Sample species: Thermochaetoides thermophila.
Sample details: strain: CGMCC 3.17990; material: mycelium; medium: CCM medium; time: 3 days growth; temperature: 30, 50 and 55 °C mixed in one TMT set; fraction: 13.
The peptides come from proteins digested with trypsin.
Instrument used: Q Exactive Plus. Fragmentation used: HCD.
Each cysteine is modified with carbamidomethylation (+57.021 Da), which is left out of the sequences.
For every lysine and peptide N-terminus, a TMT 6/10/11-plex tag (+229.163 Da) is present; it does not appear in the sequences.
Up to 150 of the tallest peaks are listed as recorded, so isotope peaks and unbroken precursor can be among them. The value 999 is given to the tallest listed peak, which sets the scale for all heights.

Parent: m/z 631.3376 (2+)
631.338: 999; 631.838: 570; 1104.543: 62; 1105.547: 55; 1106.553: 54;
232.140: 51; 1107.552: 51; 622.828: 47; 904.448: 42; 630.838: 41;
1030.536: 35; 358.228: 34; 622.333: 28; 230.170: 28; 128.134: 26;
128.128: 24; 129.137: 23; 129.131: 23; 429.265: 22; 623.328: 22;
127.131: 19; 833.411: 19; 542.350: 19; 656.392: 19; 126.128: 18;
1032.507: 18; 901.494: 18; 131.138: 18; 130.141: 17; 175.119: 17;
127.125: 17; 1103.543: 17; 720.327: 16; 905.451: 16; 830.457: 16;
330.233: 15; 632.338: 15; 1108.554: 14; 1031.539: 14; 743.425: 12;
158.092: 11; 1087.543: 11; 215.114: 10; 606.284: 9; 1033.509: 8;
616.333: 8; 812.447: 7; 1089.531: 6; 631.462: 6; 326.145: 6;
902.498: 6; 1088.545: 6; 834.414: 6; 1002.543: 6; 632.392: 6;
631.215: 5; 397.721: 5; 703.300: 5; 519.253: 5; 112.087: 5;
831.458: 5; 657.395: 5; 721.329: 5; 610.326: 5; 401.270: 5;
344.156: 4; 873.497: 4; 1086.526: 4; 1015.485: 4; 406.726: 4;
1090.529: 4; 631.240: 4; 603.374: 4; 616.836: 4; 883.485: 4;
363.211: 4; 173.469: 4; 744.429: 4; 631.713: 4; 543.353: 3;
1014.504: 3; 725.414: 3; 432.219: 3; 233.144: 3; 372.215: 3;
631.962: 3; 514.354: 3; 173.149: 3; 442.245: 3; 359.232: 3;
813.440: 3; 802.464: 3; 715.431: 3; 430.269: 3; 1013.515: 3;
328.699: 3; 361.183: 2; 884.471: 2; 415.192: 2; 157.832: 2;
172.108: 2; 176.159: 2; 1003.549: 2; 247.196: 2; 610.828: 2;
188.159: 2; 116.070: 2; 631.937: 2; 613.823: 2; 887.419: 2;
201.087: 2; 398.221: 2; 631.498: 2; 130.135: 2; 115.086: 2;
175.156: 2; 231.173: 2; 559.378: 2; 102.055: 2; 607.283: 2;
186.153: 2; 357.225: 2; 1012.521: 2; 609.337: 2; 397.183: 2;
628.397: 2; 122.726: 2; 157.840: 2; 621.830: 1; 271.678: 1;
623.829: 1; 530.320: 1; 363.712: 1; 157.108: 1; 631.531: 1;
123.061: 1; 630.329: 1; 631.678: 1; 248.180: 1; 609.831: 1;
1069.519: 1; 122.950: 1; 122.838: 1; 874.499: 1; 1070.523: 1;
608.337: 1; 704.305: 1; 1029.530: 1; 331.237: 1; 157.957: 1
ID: QALNSSAEGR (confidence 0.99)
Modifications: only the fixed ones
Monoisotopic mass: 1260.6625 Da
Share of listed intensity explained: 63%
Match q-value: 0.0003
Species: Chaetomium thermophilum
Observed mass: 1260.661 Da
Order taken from the database: none
What each peak is: y1 at 175.119, y2 at 232.140, y3 at 361.183, y4 at 432.219, y5 at 519.253, y6 at 606.284, y7 at 720.327, y8 at 833.411, y9 at 904.448, b1 at 358.228, b2 at 429.265, b3 at 542.350, b4 at 656.392, b5 at 743.425, b6 at 830.457, b7 at 901.494, b8 at 1030.536, y1-H2O at 157.108, y1-NH3 at 158.092, y2-NH3 at 215.114, y3-NH3 at 344.156, y4-NH3 at 415.192, y7-NH3 at 703.300, y9-NH3 at 887.419, b5-H2O at 725.414, b6-H2O at 812.447, b7-H2O at 883.485, b7-NH3 at 884.471, b8-H2O at 1012.521, b8-NH3 at 1013.515, a1 at 330.233, a2 at 401.270, a3 at 514.354, a4 at 628.397, a5 at 715.431, a6 at 802.464, a7 at 873.497, a8 at 1002.543, precursor-H2O++ at 622.333, precursor-NH3++ at 622.828, precursor++ at 631.338, int. AE at 201.087, imm. E at 102.055, imm. R-NH3 at 112.087, cleaved tag at 230.170, reporter at 126.128, reporter at 127.125, reporter at 127.131, reporter at 128.128, reporter at 128.134, reporter at 129.131, reporter at 129.137, reporter at 130.135, reporter at 130.141, reporter at 131.138, cleaved tag isotope at 231.173, y2 isotope at 233.144, a1 isotope at 331.237, b1 isotope at 359.232, b2 isotope at 430.269, b3 isotope at 543.353, y6 isotope at 607.283, precursor-NH3++ isotope at 623.328, precursor-NH3++ 2nd isotope at 623.829, b4 isotope at 657.395, y7-NH3 isotope at 704.305, y7 isotope at 721.329, b5 isotope at 744.429, b6 isotope at 831.458, y8 isotope at 834.414, a7 isotope at 874.499, b7 isotope at 902.498, y9 isotope at 905.451, a8 isotope at 1003.549, b8 isotope at 1031.539